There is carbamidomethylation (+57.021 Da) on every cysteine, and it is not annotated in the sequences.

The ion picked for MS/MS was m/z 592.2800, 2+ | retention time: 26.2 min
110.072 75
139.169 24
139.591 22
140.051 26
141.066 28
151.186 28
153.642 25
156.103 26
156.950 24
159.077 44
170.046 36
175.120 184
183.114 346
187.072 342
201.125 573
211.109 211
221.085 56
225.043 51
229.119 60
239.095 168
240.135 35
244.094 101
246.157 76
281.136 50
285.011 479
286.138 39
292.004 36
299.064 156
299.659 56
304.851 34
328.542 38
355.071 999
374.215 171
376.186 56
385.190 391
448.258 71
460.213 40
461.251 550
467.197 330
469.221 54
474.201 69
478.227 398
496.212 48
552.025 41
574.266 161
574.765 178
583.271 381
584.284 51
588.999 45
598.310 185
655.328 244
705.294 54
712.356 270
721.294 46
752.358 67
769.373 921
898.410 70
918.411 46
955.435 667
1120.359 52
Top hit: EVGEGGGHSQAR
How sure: secure, 99%
Modifications: none
Formula: C46H74N18O19
Theoretical neutral mass: 1182.5378 Da
Explained intensity: 61%
From protein: 182 kDa tankyrase-1-binding protein (TNKS1BP1, Q9C0C2)
Position in protein: 1240-1251
Taxon: Homo sapiens
Precursor neutral mass: 1182.545 Da
Order taken from the database: E1-V2
What each peak is:
769.37 → y8
955.44 → y10
201.13 → a2
461.25 → y4
478.23 → y10^2
385.19 → y8^2
583.27 → precursor-18^2
187.07 → internal-GE
712.36 → y7
655.33 → y6
211.11 → b2-18
598.31 → y5
175.12 → y1
374.22 → y3
244.09 → internal-GEG
246.16 → y2
110.07 → Imm-H
898.41 → y9
229.12 → b2
376.19 → y8-18^2
705.29 → b8-18
469.22 → y10-18^2
496.21 → b11-18^2
159.08 → internal-GE-28
286.14 → b3

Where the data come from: The sample was sourced from Homo sapiens. Fragmentation was carried out by HCD.